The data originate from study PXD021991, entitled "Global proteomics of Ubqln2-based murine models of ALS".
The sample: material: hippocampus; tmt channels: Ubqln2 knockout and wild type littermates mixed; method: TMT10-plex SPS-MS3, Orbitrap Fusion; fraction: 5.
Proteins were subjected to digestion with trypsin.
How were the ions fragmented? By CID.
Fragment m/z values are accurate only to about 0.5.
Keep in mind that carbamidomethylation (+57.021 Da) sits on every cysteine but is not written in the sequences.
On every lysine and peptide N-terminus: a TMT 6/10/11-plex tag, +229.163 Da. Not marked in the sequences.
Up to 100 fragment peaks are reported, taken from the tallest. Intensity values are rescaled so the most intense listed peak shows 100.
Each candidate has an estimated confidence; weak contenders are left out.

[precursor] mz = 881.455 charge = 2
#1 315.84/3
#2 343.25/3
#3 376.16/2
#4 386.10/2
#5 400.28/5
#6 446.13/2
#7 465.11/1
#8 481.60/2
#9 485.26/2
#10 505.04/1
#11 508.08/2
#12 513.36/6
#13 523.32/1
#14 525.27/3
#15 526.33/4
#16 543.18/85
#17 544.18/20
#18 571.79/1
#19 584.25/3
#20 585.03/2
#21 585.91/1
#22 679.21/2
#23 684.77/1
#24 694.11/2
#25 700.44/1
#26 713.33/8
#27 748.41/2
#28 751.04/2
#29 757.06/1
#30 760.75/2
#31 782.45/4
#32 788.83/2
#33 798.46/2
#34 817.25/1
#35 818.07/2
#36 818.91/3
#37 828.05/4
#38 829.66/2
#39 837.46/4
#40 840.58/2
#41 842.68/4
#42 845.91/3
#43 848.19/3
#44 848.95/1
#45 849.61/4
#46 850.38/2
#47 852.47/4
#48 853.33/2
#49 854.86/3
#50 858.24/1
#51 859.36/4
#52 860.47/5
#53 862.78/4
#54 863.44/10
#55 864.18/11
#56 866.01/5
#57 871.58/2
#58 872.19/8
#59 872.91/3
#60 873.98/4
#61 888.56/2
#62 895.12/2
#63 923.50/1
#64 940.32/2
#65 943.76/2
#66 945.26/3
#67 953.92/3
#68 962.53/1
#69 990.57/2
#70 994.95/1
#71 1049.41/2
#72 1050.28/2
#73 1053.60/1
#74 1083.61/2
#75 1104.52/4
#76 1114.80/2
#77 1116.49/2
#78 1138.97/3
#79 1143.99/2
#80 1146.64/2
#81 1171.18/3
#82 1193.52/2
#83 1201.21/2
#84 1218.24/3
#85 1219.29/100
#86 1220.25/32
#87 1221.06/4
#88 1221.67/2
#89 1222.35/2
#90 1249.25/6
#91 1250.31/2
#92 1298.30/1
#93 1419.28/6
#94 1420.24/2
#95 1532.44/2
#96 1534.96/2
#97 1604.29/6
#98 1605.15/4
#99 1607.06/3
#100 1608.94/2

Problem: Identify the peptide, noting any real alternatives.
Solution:
1. LGIAESGSCDPLGTR: 99%

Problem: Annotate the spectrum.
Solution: b10 1219.29, y5 543.18, b10 M+1 1220.25, y5 M+1 544.18, b5 713.33, prec-H2O++ 872.19, b3 513.36, b2 400.28, b9 1104.52, b6-H2O 782.45, b4 584.25, y9-NH3 945.26, b1 343.25, y10 1049.41, a3 485.26, y9++ 481.60, y10 M+1 1050.28